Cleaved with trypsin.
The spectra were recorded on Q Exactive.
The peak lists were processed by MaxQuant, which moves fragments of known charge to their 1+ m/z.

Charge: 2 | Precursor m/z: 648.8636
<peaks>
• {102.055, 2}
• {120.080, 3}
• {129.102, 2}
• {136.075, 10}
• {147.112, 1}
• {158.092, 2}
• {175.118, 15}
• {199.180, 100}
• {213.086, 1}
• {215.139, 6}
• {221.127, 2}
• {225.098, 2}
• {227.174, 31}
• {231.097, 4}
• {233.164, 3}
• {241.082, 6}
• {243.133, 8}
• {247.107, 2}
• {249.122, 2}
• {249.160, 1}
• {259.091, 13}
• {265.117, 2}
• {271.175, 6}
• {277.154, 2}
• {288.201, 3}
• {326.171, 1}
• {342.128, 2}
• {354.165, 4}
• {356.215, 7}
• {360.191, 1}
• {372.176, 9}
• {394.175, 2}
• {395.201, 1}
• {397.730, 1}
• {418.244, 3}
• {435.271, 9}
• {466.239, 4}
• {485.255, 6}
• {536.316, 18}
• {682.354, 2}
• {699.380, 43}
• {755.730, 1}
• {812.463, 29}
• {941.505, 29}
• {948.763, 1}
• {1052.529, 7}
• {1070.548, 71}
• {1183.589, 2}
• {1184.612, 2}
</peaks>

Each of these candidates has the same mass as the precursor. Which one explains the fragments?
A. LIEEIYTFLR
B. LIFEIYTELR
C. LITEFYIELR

A, i.e. LIEEIYTFLR. Per candidate, the matched b and y ions number 11 for A, 5 for B and 5 for C.

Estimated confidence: almost certain, 99%
Peak assignments:
Imm-E	102.055
Imm-F	120.080
Imm-Y	136.075
y1-NH3	158.092
y1	175.118
a2	199.180
int(IE-CO)	215.139
int(TF-CO)	221.127
b2	227.174
int(EE-CO)	231.097
int(EE-H2O)	241.082
int(IE)	243.133
int(YT-H2O)	247.107
int(TF)	249.122
int(IY-CO)	249.160
int(EE)	259.091
int(YT)	265.117
y2-NH3	271.175
int(IY)	277.154
y2	288.201
int(IEE-H2O)	354.165
b3	356.215
int(IEE)	372.176
y6-H2O 2+	397.730
y3-NH3	418.244
y3	435.271
b4	485.255
y4	536.316
y5-NH3	682.354
y5	699.380
y6	812.463
y7	941.505
y8-H2O	1052.529
y8	1070.548